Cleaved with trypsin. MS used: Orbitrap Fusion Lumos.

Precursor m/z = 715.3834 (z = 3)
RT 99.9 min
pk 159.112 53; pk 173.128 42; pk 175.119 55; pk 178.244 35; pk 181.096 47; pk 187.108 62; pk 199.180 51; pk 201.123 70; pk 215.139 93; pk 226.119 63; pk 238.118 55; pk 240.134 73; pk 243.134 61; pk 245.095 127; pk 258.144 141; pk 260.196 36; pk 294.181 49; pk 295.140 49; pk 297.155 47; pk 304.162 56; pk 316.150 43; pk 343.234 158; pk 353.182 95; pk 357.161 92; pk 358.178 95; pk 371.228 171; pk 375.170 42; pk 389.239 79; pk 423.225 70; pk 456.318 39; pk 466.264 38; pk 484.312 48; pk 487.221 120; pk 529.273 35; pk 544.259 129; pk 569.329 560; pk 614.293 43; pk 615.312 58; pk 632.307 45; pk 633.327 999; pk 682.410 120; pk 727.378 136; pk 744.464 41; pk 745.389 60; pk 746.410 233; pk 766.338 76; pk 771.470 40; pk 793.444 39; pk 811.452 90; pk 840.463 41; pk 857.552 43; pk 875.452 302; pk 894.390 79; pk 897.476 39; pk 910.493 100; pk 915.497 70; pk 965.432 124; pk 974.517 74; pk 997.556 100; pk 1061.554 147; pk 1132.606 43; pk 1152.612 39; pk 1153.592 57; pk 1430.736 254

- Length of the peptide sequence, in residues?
  It has 20 residues.

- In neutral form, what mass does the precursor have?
  Take the m/z, subtract 1.00728, multiply what remains by 3, and you get 2143.128 Da.

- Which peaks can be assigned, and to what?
  389.239: y3, 633.327: y5, 746.410: y6, 875.452: y7, 974.517: y8, 1061.554: y9, 201.123: b2, 258.144: b3, 371.228: b4, 484.312: b5, 745.389: b7, 915.497: b9, 569.329: y5-CH4SO, 615.312: y5-H2O, 682.410: y6-CH4SO, 811.452: y7-CH4SO, 997.556: y9-CH4SO, 240.134: b3-H2O, 727.378: b7-H2O, 840.463: b8-H2O, 897.476: b9-H2O, 1152.612: b12-H2O, 173.128: a2, 343.234: a4, 456.318: a5, 159.112: internal SV-CO, 187.108: internal SV, 215.139: internal TI, 226.119: internal GPA, 243.134: internal EI, 245.095: internal PM(ox), 316.150: internal SVE, 357.161: internal IC(cam)T-H2O, 358.178: internal IPM(ox), 375.170: internal IC(cam)T, 487.221: internal EIPM(ox)

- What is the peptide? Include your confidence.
  LSGIIC(cam)TIGPASVEIPM(ox)IEK, probability 99%

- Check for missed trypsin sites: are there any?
  The peptide contains none.

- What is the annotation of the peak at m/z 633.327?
  m/z 633.327 corresponds to y5, i.e. the last 5 residues (PMIEK), charge 1+.

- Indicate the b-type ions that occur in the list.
  b2, b3, b4, b5, b7 and b9.

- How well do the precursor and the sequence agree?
  Calc. m/z 715.3829, error +0.7 ppm.